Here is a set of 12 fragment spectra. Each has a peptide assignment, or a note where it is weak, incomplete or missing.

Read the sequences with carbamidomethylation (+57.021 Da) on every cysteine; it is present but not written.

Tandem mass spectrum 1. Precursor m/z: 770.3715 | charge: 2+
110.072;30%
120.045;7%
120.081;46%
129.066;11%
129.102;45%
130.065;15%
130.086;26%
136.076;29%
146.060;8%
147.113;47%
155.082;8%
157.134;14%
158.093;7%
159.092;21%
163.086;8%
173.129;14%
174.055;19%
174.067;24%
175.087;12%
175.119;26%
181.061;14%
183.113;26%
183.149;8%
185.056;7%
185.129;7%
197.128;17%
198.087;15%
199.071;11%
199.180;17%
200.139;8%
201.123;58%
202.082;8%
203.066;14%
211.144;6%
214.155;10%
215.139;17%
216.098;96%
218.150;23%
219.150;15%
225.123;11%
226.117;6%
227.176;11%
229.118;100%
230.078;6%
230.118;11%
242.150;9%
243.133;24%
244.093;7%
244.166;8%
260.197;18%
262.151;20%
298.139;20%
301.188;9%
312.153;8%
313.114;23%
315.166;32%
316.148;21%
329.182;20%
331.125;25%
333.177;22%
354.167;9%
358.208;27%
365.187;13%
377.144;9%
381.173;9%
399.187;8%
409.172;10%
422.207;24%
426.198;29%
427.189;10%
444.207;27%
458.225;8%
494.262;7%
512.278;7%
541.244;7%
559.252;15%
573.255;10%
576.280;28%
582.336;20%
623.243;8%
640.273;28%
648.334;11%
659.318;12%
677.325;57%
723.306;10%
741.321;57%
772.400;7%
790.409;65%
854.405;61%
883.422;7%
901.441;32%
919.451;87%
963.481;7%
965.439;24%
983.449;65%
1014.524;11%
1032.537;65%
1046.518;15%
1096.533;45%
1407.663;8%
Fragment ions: none
Sequences that fit: not identified

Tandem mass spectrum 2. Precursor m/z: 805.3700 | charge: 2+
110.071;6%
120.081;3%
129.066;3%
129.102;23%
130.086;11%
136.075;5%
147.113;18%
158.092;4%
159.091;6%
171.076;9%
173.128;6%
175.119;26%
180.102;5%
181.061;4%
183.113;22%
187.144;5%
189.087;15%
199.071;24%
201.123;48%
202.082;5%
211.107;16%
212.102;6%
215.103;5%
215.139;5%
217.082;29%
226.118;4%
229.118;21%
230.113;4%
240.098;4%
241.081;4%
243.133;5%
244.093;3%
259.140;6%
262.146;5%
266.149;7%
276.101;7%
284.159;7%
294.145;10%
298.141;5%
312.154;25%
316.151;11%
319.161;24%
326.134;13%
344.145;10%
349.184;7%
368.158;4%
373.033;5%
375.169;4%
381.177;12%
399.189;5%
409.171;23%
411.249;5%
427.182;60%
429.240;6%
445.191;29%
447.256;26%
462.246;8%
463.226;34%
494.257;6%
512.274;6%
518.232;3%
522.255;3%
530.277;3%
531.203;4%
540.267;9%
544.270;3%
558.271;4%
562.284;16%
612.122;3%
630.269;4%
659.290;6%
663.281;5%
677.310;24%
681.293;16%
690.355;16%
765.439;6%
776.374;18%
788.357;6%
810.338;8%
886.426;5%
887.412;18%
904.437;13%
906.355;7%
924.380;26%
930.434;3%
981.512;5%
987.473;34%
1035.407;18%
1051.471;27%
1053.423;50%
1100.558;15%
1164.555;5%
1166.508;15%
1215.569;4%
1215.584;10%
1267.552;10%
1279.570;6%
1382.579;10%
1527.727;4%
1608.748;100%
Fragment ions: none
Sequences that fit: no confident match

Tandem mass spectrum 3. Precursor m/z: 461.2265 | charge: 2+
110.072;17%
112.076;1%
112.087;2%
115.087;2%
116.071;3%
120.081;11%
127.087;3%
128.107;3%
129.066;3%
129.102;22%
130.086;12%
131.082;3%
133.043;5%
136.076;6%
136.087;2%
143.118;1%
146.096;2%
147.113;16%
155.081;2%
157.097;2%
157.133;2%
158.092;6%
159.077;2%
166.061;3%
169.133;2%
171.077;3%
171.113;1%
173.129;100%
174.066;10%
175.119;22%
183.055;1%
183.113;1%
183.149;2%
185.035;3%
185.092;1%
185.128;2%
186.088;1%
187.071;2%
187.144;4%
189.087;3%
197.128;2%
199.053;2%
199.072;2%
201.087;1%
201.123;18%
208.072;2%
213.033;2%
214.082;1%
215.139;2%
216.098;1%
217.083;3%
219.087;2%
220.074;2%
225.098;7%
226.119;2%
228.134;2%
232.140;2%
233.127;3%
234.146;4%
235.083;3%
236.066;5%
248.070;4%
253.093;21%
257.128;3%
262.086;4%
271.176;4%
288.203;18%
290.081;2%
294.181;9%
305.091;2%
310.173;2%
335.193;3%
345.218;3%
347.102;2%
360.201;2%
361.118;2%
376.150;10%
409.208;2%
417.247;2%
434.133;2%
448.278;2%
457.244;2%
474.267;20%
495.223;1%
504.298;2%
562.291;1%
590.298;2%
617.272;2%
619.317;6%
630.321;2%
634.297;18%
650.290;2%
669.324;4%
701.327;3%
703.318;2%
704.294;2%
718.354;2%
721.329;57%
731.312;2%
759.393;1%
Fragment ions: 175.119: y1, 288.203: y2, 417.247: y3, 474.267: y4, 634.297: y5, 721.329: y6, 201.123: b2, 158.092: y1-NH3, 271.176: y2-NH3, 457.244: y4-NH3, 617.272: y5-NH3, 703.318: y6-H2O, 183.113: b2-H2O, 173.129: a2, 159.077: int GE-CO, 187.071: int GE, 220.074: int SC-CO, 248.070: int SC, 305.091: int SCG, 347.102: int CGE, 434.133: int SCGE, 112.087: Imm-R-NH3, 133.043: Imm-C(cam)
Sequences that fit:
1) SLSCGELR (95%)
Backbone bonds with an ion: 6 of 7
Residues the ladder does not order: S1-L2

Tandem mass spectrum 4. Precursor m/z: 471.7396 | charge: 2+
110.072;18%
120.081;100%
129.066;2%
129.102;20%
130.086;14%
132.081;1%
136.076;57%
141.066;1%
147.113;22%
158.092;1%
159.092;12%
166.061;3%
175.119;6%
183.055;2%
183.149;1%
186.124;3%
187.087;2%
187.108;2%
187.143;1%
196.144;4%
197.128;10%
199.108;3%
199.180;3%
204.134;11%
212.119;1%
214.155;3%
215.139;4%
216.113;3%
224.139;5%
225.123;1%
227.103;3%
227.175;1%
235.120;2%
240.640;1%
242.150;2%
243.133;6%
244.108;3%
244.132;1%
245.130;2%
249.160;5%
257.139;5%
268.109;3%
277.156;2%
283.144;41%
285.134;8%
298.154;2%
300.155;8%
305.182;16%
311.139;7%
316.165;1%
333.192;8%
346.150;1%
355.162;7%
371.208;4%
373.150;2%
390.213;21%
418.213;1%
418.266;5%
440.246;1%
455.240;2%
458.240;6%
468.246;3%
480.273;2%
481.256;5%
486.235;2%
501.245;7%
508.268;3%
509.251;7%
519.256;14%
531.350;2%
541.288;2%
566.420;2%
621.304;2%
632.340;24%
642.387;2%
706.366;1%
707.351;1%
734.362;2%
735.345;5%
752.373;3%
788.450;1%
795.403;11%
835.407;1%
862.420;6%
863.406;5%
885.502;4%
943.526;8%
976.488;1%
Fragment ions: 147.113: y1, 333.192: y2, 390.213: y3, 519.256: y4, 632.340: y5, 795.403: y6, 311.139: b2, 129.102: y1-H2O, 130.086: y1-NH3, 316.165: y2-NH3, 501.245: y4-H2O, 283.144: a2, 215.139: int IE-CO, 216.113: int GW-CO, 225.123: int IE-H2O, 243.133: int IE, 244.108: int GW, 249.160: int YI-CO, 277.156: int YI, 300.155: int IEG, 373.150: int EGW, 486.235: int IEGW, 120.081: Imm-F, 136.076: Imm-Y, 159.092: Imm-W
Sequences that fit:
1) FYIEGWK (95%)
Backbone bonds with an ion: 6 of 6
Residues the ladder does not order: none

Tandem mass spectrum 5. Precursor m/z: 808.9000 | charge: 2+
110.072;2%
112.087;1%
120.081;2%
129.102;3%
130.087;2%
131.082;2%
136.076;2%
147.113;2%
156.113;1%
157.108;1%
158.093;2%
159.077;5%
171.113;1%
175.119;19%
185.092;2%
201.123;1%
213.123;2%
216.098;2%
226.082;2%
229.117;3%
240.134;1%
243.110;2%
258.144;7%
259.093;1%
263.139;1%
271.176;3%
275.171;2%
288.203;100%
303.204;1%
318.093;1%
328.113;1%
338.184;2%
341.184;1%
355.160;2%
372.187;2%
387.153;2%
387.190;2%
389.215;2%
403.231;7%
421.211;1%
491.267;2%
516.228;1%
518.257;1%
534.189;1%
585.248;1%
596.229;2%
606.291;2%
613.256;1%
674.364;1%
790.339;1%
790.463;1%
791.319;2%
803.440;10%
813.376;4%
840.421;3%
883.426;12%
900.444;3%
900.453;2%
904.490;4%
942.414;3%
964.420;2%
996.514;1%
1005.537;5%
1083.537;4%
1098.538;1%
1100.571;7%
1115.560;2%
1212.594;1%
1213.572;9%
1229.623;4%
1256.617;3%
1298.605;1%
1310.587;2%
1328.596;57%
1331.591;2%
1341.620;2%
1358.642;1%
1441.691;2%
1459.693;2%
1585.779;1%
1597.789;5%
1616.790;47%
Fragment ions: none
Sequences that fit: unidentified

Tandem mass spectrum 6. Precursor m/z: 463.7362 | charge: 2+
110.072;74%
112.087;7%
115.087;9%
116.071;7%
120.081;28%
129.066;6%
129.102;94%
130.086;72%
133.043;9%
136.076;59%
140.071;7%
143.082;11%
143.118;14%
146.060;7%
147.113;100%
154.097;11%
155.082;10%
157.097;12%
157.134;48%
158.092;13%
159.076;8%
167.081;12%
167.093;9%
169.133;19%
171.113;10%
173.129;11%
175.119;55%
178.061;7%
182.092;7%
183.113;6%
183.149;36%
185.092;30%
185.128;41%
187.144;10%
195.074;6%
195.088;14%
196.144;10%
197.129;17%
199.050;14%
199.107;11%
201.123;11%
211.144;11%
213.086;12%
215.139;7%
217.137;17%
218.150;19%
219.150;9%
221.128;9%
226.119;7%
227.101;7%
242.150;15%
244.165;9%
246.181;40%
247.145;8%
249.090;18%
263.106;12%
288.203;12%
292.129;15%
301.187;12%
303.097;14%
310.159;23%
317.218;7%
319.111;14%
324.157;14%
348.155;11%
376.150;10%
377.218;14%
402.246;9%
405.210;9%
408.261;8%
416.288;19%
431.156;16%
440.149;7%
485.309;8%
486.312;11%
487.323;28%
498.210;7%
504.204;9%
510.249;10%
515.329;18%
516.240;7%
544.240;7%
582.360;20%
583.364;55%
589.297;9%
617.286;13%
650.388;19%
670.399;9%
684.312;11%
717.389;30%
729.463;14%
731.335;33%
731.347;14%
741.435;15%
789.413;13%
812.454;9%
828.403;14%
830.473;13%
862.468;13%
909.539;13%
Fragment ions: 147.113: y1, 246.181: y2, 416.288: y4, 487.323: y5, 244.165: y5++, 650.388: y6, 440.149: b3, 129.102: y1-H2O, 130.086: y1-NH3, 213.086: b2-CH4SO, 376.150: b3-CH4SO, 249.090: a2, 242.150: int AGI, 292.129: int YAG, 405.210: int YAGI, 136.076: Imm-Y
Sequences that fit:
1) M(+15.99)EYAGIVK (70%)

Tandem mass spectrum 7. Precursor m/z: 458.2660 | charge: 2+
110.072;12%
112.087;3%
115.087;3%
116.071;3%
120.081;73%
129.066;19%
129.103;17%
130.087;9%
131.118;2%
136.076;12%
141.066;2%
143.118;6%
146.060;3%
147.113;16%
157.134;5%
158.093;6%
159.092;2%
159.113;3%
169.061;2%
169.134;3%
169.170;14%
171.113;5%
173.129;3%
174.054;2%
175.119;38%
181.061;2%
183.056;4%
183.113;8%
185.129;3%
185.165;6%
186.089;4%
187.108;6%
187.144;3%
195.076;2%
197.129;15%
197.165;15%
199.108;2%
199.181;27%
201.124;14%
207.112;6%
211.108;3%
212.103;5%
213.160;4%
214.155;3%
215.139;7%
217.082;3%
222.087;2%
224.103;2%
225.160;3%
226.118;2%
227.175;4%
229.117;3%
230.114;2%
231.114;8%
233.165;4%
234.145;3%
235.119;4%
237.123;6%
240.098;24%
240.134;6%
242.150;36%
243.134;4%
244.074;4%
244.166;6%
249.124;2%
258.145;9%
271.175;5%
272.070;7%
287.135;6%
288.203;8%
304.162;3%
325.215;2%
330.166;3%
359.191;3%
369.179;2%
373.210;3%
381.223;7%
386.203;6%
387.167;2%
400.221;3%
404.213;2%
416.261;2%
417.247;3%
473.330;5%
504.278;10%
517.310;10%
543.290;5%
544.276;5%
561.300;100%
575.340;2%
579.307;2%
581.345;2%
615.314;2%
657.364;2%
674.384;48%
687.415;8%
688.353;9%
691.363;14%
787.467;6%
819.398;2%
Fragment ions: 175.119: y1, 304.162: y2, 417.247: y3, 504.278: y4, 561.300: y5, 674.384: y6, 787.467: y7, 129.066: b2, 242.150: b3, 158.093: y1-NH3, 287.135: y2-NH3, 400.221: y3-NH3, 543.290: y5-H2O, 544.276: y5-NH3, 657.364: y6-NH3, 214.155: a3, 240.134: int IGS-H2O, 258.145: int IGS, 330.166: int SIE, 112.087: Imm-R-NH3
Sequences that fit:
1) GALIGSIER (99%)
Backbone bonds with an ion: 7 of 8
Residues the ladder does not order: G1-A2

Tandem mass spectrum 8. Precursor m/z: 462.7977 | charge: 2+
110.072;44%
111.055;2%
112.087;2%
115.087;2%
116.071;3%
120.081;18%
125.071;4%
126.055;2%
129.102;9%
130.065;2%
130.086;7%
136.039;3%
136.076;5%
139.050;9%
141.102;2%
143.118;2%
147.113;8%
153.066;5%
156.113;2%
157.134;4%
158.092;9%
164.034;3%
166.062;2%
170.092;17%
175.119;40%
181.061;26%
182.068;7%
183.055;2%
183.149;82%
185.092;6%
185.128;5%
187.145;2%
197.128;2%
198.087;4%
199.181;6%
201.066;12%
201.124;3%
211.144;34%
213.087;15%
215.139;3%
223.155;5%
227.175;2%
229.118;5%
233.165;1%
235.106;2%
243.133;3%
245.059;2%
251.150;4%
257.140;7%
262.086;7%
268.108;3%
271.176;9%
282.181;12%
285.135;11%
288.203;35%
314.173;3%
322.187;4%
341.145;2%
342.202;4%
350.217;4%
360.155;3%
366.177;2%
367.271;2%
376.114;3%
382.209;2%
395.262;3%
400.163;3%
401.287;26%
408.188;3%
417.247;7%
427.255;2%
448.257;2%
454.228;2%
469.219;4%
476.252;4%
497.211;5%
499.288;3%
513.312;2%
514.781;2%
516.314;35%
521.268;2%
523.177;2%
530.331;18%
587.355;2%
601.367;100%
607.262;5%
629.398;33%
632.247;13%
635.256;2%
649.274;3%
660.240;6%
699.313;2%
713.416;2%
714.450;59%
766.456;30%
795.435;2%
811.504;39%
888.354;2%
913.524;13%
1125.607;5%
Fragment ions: 175.119: y1, 288.203: y2, 417.247: y3, 530.331: y4, 601.367: y5, 714.450: y6, 811.504: y7, 211.144: b2, 395.262: b4, 158.092: y1-NH3, 271.176: y2-NH3, 183.149: a2, 367.271: a4, 157.134: int IA-CO, 185.128: int IA, 215.139: int IE-CO, 243.133: int IE, 282.181: int PIA, 314.173: int AIE, 427.255: int IAIE, 112.087: Imm-R-NH3
Sequences that fit:
1) LPIAIELR (99%)
Backbone bonds with an ion: 7 of 7
Residues the ladder does not order: none

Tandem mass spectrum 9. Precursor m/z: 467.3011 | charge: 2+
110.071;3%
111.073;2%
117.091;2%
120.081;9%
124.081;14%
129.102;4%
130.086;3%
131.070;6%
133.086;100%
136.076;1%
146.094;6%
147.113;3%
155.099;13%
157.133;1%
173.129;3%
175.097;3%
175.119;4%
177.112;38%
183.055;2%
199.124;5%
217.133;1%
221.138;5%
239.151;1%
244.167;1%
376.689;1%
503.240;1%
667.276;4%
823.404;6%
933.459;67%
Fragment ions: none
Sequences that fit: unassigned

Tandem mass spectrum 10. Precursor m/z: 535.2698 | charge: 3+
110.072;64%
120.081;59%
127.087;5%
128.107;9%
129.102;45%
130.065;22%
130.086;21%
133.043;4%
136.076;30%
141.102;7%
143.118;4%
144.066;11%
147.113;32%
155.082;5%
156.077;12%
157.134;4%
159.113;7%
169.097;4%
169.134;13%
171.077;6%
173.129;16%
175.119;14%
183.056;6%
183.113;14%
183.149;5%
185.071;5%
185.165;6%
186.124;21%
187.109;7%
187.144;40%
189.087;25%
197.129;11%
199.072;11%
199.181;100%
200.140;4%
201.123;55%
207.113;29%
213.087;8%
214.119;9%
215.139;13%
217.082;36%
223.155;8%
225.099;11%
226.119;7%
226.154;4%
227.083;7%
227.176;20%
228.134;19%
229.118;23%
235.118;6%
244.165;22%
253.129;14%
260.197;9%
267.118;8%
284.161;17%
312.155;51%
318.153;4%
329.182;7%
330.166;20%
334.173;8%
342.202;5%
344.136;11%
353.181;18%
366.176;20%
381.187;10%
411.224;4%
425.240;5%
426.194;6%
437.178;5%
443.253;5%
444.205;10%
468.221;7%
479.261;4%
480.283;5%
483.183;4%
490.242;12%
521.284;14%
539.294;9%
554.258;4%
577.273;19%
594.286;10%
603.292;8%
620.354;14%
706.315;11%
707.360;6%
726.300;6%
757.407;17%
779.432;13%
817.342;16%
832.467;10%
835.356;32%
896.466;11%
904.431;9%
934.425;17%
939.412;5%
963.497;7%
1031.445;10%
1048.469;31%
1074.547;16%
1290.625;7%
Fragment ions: none
Sequences that fit: no confident match

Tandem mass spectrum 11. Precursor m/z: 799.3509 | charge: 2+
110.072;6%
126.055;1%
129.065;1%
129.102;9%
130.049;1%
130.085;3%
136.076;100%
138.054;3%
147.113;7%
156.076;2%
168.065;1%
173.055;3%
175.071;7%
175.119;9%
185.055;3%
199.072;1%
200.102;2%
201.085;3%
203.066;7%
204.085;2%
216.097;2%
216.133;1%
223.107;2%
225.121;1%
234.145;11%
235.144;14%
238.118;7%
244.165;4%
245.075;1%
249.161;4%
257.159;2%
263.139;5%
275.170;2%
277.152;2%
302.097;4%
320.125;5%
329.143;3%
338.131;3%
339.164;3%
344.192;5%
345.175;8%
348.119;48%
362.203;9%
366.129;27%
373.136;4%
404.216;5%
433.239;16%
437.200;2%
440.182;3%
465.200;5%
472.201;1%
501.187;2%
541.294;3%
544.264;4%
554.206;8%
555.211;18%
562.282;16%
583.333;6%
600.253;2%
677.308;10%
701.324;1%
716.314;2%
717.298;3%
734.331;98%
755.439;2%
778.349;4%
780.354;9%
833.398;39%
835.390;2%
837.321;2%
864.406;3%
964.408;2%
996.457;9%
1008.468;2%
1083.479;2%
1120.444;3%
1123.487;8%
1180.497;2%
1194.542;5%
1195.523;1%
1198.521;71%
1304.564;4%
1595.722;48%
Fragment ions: none
Sequences that fit: unidentified

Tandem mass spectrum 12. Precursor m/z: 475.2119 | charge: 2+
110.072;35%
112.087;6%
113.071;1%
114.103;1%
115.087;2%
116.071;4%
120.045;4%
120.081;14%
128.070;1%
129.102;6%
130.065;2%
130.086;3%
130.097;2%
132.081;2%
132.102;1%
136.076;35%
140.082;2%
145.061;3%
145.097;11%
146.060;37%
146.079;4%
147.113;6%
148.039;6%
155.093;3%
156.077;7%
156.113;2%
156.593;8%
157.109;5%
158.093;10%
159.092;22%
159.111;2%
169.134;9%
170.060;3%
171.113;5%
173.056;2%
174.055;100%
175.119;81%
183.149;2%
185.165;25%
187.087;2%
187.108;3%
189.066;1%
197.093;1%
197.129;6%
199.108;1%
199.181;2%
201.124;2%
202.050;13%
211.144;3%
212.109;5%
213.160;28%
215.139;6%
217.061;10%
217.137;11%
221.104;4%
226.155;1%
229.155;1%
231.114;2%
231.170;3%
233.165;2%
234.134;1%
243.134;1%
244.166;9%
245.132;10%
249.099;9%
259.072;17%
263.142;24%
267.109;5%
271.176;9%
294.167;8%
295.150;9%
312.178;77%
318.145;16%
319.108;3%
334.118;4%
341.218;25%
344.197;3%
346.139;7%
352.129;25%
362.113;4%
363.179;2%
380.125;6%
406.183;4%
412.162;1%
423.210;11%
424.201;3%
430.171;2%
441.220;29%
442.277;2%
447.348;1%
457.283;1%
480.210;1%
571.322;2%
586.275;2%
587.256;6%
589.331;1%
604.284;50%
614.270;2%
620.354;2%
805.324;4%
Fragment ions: none
Sequences that fit: none found

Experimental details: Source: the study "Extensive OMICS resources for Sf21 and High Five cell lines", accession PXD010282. Species in the dataset: Spodoptera frugiperda and Trichoplusia ni. Proteins were digested with trypsin. Note that fragments of known charge are reported as if singly charged.